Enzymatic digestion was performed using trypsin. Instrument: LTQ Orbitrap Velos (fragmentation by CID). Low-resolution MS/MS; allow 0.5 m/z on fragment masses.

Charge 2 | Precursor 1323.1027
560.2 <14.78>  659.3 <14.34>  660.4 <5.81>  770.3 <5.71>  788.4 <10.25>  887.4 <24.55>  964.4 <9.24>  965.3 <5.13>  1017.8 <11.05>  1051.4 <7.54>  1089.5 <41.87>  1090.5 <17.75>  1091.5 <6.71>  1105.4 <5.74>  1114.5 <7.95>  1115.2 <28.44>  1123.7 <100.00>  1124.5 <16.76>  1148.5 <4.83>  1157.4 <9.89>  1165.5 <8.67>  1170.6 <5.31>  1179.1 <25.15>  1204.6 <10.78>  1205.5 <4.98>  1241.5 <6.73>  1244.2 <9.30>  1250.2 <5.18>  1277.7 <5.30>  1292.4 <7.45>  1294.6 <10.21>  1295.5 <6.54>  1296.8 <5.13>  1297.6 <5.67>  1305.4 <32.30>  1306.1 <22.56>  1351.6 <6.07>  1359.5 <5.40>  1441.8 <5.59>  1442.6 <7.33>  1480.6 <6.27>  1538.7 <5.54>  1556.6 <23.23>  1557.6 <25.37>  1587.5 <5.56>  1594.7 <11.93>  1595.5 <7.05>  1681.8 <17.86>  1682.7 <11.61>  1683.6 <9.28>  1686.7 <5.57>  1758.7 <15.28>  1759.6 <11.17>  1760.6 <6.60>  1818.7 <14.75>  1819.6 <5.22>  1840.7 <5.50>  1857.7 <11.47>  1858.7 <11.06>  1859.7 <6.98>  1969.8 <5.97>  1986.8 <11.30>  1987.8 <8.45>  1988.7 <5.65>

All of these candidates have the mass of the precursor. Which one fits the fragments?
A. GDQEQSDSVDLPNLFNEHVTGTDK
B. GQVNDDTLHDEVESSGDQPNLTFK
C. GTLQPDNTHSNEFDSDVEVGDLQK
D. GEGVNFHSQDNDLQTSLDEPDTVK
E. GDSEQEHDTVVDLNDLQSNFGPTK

Option C, GTLQPDNTHSNEFDSDVEVGDLQK.

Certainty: very strong
Explained peaks: 560.2 = y5, 659.3 = y6, 788.4 = y7, 887.4 = y8, 1089.5 = y10, 1204.6 = y11, 1351.6 = y12, 1480.6 = y13, 1594.7 = y14, 1681.8 = y15, 1818.7 = y16, 1123.7 = y20 2+, 1244.2 = y22 2+, 964.4 = b9, 1051.4 = b10, 1165.5 = b11, 1441.8 = b13, 1556.6 = b14, 1758.7 = b16, 1857.7 = b17, 1986.8 = b18, 770.3 = y7-H2O, 1114.5 = y20-H2O 2+, 1148.5 = b11-NH3, 1538.7 = b14-H2O, 1840.7 = b17-NH3, 1969.8 = b18-NH3, 1294.6 = b12 or y23 2+, 660.4 = y6 isotope, 965.3 = b9 isotope, 1090.5 = y10 isotope, 1205.5 = y11 isotope, 1557.6 = b14 isotope, 1595.5 = y14 isotope, 1682.7 = y15 isotope, 1759.6 = b16 isotope, 1819.6 = y16 isotope, 1858.7 = b17 isotope, 1987.8 = b18 isotope